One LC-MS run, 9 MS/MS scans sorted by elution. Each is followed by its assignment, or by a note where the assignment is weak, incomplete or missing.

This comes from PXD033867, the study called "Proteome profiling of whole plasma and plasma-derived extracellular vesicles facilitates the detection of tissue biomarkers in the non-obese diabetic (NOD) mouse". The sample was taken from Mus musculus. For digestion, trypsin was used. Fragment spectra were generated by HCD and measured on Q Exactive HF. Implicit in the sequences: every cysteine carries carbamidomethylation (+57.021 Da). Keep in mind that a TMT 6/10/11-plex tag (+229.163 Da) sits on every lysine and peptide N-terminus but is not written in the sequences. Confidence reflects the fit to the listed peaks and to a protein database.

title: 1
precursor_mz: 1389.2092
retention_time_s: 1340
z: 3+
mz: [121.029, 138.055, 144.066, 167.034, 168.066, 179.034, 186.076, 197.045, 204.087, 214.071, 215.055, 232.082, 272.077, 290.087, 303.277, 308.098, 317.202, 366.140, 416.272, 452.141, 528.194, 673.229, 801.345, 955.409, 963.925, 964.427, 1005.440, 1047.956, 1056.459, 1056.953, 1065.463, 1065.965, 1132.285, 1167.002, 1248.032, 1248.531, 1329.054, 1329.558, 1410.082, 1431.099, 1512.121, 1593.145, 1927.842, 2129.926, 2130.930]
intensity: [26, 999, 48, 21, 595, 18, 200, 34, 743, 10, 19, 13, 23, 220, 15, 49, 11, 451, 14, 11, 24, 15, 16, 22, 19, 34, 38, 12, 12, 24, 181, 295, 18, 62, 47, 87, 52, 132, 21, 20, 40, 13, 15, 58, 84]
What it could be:
#1 SVYN[+2236.7623]CSGEACSGHNR as its M+2 isotope - fairly high, 90%
Identified fragments:
oxonium HexNAc fragment: 138.055
oxonium HexNAc: 204.087
oxonium HexNAc-2H2O: 168.066
oxonium HexHexNAc: 366.140
Y1^2+i: 1065.965
oxonium NeuGc-H2O: 290.087
oxonium HexNAc-H2O: 186.076
Y1^2: 1065.463
Y4^2+i: 1329.558
Y3^2+i: 1248.531
Y1+i: 2130.930
Y2^2: 1167.002
Y1: 2129.926
Y4^2: 1329.054
oxonium NeuGc: 308.098
oxonium HexNAc fragment: 144.066
Y3^2: 1248.032
Y0^2+i: 964.427
oxonium Hex2HexNAc: 528.194
Y5^2: 1410.082
Y0^2: 963.925
y7: 801.345
b2: 416.272
b1: 317.202

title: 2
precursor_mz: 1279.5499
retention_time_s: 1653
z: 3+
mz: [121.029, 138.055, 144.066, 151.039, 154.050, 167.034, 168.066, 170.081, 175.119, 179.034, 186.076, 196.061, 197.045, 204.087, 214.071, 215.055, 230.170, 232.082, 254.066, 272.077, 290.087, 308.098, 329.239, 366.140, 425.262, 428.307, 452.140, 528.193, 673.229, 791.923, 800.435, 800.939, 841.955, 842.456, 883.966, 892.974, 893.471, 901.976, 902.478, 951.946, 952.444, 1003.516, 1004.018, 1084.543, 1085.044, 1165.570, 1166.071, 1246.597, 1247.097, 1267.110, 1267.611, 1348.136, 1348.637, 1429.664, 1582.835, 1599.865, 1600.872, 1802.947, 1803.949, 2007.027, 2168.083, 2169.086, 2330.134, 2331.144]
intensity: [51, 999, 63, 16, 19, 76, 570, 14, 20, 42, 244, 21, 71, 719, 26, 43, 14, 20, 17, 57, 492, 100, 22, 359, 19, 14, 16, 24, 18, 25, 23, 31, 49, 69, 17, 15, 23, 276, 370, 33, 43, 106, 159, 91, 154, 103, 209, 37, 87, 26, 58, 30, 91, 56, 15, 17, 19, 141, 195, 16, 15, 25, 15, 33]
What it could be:
#1 VVN[+2236.7623]STTGTGEHLR - fairly high, 90%
Identified fragments:
oxonium HexNAc fragment: 138.055
oxonium HexNAc: 204.087
oxonium HexNAc-2H2O: 168.066
oxonium NeuGc-H2O: 290.087
Y1^2+i: 902.478
oxonium HexHexNAc: 366.140
Y1^2: 901.976
oxonium HexNAc-H2O: 186.076
Y4^2+i: 1166.071
Y1+i: 1803.949
Y2^2+i: 1004.018
Y3^2+i: 1085.044
Y1: 1802.947
Y2^2: 1003.516
Y4^2: 1165.570
oxonium NeuGc: 308.098
Y3^2: 1084.543
Y5^2+i: 1247.097
oxonium HexNAc fragment: 144.066
Y5^2: 1246.597
Y4+i: 2331.144
Y0^2+i: 800.939
Y3+i: 2169.086
oxonium Hex2HexNAc: 528.193
Y0^2: 800.435
b1: 329.239
y1: 175.119
y3: 425.262
Y0+i: 1600.872
Y0: 1599.865
Y3: 2168.083
Y4: 2330.134
b2: 428.307
tag ion: 230.170

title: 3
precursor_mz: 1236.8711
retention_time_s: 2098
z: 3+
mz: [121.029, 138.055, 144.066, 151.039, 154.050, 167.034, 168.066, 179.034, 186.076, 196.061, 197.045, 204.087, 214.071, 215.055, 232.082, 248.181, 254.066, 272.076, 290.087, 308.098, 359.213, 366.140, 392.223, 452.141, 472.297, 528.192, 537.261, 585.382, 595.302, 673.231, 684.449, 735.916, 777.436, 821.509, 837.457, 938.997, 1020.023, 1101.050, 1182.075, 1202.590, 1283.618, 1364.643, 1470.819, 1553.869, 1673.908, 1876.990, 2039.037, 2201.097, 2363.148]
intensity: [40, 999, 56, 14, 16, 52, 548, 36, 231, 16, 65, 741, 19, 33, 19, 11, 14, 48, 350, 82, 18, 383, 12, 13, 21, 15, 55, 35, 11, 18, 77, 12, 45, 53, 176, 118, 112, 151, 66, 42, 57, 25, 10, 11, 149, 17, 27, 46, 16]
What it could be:
#1 EILVHPN[+2236.7623]YTR as its M+1 isotope - fairly high, 90%
Identified fragments:
oxonium HexNAc fragment: 138.055
oxonium HexNAc: 204.087
oxonium HexNAc-2H2O: 168.066
oxonium HexHexNAc: 366.140
oxonium NeuGc-H2O: 290.087
oxonium HexNAc-H2O: 186.076
Y1^2: 837.457
Y4^2: 1101.050
Y1: 1673.908
Y2^2: 938.997
Y3^2: 1020.023
oxonium NeuGc: 308.098
b4: 684.449
Y5^2: 1182.075
oxonium HexNAc fragment: 144.066
b5: 821.509
Y4: 2201.097
b3: 585.382
Y3: 2039.037
b2: 472.297
b1: 359.213
Y2: 1876.990
Y5: 2363.148
oxonium Hex2HexNAc: 528.192
Y0^2: 735.916
Y0: 1470.819

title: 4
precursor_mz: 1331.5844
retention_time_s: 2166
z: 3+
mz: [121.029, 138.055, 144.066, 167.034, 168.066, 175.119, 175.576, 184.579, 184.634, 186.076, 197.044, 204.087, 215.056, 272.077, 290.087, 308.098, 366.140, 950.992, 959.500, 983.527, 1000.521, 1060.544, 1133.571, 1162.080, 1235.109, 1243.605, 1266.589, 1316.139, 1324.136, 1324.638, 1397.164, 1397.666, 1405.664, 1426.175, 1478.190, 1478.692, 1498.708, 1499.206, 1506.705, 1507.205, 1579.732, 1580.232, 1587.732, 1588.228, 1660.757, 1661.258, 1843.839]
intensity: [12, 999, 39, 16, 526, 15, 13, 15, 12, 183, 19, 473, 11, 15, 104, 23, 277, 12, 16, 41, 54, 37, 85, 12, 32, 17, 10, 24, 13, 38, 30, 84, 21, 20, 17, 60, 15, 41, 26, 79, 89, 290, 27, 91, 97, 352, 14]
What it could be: not identified

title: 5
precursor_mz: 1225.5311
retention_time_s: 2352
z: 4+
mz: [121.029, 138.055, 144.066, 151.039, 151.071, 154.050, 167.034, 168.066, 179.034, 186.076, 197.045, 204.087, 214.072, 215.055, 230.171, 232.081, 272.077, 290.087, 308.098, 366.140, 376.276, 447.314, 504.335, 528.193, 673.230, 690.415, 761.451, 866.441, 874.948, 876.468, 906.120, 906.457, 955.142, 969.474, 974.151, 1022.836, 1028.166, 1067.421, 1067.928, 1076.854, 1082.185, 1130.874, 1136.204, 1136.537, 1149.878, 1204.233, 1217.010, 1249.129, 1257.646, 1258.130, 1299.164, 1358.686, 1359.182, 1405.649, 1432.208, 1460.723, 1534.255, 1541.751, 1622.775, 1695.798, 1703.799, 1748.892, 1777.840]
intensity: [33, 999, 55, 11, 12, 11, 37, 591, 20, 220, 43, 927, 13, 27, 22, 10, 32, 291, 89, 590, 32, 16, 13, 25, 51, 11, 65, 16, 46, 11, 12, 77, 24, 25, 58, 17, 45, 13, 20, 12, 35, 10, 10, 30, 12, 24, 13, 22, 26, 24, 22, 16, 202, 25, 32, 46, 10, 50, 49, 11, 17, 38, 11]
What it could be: no reliable match

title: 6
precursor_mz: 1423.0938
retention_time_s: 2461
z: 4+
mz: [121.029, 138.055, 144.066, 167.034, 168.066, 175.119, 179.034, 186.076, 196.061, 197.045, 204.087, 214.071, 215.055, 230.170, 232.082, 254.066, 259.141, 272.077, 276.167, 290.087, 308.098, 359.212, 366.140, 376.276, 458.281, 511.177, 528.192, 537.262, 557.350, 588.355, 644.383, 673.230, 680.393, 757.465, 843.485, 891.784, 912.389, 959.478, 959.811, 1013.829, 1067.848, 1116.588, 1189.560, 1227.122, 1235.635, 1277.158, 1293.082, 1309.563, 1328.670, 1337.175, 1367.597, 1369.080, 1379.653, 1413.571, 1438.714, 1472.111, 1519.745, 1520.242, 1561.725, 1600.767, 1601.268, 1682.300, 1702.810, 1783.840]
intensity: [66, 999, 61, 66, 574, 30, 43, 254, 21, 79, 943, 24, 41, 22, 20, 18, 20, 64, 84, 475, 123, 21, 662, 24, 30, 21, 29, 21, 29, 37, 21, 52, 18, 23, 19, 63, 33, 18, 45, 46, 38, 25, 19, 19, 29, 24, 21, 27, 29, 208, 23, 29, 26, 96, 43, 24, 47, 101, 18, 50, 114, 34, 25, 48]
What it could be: none found

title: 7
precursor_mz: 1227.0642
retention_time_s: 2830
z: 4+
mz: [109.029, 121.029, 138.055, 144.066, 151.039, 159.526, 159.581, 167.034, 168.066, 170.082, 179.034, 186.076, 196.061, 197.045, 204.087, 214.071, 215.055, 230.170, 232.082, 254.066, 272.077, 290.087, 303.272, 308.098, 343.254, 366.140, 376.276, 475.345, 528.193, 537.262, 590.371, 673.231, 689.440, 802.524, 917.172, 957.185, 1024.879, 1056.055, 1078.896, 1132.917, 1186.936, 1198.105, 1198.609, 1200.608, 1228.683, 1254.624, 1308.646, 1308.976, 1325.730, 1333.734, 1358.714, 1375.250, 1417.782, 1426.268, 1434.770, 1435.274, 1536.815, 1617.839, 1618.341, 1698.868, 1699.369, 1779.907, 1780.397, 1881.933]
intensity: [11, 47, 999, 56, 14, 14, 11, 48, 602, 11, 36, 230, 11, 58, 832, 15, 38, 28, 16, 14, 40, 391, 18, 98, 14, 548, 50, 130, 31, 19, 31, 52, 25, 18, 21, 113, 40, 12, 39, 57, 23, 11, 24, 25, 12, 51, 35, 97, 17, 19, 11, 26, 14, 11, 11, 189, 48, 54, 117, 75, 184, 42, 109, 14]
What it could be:
#1 IN[+2236.7623]VSYTGERPSSNMVIVDVK as its M+2 isotope - fairly high, 90%
Identified fragments:
oxonium HexNAc fragment: 138.055
oxonium HexNAc: 204.087
oxonium HexNAc-2H2O: 168.066
oxonium HexHexNAc: 366.140
oxonium NeuGc-H2O: 290.087
oxonium HexNAc-H2O: 186.076
Y1^2: 1435.274
Y4^2+i: 1699.369
y2: 475.345
Y1^3: 957.185
Y5^2+i: 1780.397
oxonium NeuGc: 308.098
Y4^2: 1698.868
Y4^3: 1132.917
oxonium HexNAc fragment: 144.066
y1: 376.276
Y2^2: 1536.815
Y5^2: 1779.907
Y2^3: 1024.879
Y3^3: 1078.896
oxonium Hex2HexNAc: 528.193
y3: 590.371
tag ion: 230.170
y4: 689.440
Y5^3: 1186.936
Y0^2: 1333.734
y5: 802.524
y11: 1417.782
b1: 343.254
y17^2: 1056.055

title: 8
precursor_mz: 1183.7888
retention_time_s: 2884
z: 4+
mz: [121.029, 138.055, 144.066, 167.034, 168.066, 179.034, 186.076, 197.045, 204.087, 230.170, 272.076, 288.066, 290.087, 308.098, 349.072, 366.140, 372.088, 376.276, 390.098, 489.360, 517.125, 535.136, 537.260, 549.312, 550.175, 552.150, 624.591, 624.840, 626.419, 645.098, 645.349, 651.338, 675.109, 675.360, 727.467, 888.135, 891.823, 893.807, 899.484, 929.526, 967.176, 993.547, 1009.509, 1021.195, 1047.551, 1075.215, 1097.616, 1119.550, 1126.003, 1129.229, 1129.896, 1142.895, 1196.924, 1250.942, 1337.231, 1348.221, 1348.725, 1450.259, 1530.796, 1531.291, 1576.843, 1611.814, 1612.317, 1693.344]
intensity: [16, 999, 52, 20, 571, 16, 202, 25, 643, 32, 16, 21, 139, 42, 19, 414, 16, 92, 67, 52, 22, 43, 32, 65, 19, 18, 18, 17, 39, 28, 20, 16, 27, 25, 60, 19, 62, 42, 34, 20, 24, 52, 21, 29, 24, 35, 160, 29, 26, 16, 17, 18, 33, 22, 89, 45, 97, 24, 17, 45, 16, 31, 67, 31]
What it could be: none found

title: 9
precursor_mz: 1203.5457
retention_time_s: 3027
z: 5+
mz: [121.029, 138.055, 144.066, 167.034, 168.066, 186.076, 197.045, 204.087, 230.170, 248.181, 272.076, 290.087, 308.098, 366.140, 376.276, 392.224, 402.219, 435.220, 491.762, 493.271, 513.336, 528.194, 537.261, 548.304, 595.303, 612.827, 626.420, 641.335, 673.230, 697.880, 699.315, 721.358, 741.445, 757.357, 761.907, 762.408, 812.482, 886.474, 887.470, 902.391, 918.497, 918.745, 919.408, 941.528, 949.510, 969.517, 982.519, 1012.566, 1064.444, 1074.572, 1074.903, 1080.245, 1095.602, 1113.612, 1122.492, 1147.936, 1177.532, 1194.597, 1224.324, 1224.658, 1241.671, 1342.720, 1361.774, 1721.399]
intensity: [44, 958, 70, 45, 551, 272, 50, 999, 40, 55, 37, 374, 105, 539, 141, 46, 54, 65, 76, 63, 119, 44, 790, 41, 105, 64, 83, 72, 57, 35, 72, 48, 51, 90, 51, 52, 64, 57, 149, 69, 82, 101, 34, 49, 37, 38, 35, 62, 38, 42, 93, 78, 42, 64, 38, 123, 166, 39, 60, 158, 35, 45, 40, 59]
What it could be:
#1 GDTHTQILEGLQFNLTQTAEADIHK, glycosylated (about 2774 Da of glycan, composition uncertain), taking the precursor as the M+1 isotope peak - fairly high, 90%
Identified fragments:
oxonium HexNAc: 204.087
oxonium HexNAc fragment: 138.055
oxonium HexNAc-2H2O: 168.066
oxonium HexHexNAc: 366.140
oxonium HexNAc-H2O: 186.076
y1: 376.276
Y1^3: 1147.936
y2: 513.336
y3: 626.420
Y0^3: 1080.245
b7^2: 491.762
b10^2: 641.335
oxonium HexNAc fragment: 144.066
b6^2: 435.220
b9^2: 612.827
y5: 812.482
y8: 1113.612
y7: 1012.566
Y1^2: 1721.399
b2: 402.219
b12^2+i: 762.408
y4: 741.445
b12^2: 761.907
y6: 941.528
y10: 1342.720
oxonium Hex2HexNAc: 528.194
b8: 1095.602
b8^2: 548.304
tag ion: 230.170
b11^2: 697.880
b7: 982.519
y9: 1241.671